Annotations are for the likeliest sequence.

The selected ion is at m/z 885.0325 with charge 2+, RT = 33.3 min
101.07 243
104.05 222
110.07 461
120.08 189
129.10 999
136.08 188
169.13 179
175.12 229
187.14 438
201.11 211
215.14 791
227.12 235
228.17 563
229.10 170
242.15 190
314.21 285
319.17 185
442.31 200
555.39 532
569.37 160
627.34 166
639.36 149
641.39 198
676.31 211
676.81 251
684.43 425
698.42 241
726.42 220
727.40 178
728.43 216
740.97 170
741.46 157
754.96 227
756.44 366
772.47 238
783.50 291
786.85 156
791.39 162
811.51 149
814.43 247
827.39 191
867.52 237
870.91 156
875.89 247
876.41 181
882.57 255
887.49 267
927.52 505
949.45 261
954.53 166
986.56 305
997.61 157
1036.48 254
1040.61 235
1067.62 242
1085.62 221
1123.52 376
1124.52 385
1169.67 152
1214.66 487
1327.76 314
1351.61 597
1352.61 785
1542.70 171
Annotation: [(187.14, "a2"), (215.14, "b2"), (314.21, "b3"), (442.31, "b4"), (555.39, "b5"), (641.39, "b12²⁺"), (684.43, "b6"), (698.42, "b13²⁺"), (728.43, "y13²⁺"), (754.96, "b14²⁺"), (772.47, "y7"), (783.50, "b7"), (811.51, "b15²⁺"), (882.57, "b8"), (887.49, "y8"), (986.56, "y9"), (997.61, "b9"), (1067.62, "y10-H2O"), (1085.62, "y10"), (1214.66, "y11"), (1327.76, "y12")]
Candidate peptides:
1. TIVKIEVVDGKVNILE	confident, 99%
Modified residues: none
Formula: C80H141N19O25
Theoretical neutral mass: 1768.0346 Da
Error: +9.0 ppm
Cleavages seen: 12 of 15
Protein: Hypoxanthine/guanine phosphoribosyltransferase (hpt, Q6M0X3)
Protein's organism: Methanococcus maripaludis
Further peaks fit a co-eluting peptide: LSALKGDEILQMPMSSGTTNAWGSR (3+), giving y1 175.12, y3 319.17, y7 791.39, b8 814.43, b9 927.52, y9 949.45, y10 1036.48, b10 1040.61, y11 1123.52, y13 1351.61

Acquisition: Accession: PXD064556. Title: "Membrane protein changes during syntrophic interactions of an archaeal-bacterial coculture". The study covers Nitratidesulfovibrio vulgaris str. Hildenborough and Methanococcus maripaludis S2. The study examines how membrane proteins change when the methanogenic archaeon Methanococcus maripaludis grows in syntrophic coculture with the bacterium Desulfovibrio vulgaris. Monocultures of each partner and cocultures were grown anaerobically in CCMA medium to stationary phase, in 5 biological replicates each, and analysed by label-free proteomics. Sample conditions: material: whole cells; medium: CCMA medium, anaerobic, 37 °C; time: stationary phase. The protein sample was treated with trypsin for digestion. Fragmentation was carried out by HCD, with Orbitrap Exploris 480 as the instrument.